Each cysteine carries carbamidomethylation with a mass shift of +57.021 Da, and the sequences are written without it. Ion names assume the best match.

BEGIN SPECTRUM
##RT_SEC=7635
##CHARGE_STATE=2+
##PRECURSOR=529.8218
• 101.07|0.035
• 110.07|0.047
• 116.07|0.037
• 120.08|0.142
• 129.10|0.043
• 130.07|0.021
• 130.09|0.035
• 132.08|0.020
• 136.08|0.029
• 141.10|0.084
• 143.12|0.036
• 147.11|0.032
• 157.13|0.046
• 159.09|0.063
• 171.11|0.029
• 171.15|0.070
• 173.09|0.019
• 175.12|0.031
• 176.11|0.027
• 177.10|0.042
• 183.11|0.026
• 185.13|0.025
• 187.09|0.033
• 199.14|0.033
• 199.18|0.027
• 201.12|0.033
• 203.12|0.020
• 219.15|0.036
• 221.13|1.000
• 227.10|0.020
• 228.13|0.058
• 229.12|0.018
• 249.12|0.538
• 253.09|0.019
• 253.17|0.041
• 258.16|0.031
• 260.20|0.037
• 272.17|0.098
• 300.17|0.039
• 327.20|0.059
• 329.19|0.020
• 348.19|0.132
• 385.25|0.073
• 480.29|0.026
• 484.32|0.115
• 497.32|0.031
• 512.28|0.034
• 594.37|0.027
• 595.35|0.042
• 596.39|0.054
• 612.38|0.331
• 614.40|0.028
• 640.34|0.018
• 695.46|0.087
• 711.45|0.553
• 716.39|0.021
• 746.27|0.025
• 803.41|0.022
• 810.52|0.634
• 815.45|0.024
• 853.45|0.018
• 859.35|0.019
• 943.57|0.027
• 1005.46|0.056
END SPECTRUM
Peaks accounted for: 116.07: y1 +P, 272.17: y2 +R, 385.25: y3 +L, 484.32: y4 +V, 612.38: y5 +Q, 711.45: y6 +V, 810.52: y7 +V, 249.12: b2 +TF, 348.19: b3 +V, 943.57: b8, 595.35: y5-NH3, 221.13: a2, 171.15: internal-VV-CO, 199.14: internal-VV, 228.13: internal-VQ, 327.20: internal-VVQ, 497.32: internal-QVLR, 101.07: imm Q, 120.08: imm F
Sequence: TFVVQVLRP (confidence 99%)
Modifications: none
Formula: C50H83N13O12
Error: +0.6 ppm
Matched intensity: 73%
Cleavages seen: 7 of 8
Neutral mass: 1057.629 Da
Stretches of unproven order: T1-F2
Another precursor seems to contribute: LWVALSDYQHDLK, charge 3, m/z 529.94; its peaks: 147.11: y1, 260.20: y2, 300.17: b2, 512.28: y4, 640.34: y5, 803.41: y6, 1005.46: y8

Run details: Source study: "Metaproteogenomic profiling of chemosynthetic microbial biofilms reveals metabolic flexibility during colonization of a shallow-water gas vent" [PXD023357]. The protein sample was treated with trypsin for digestion.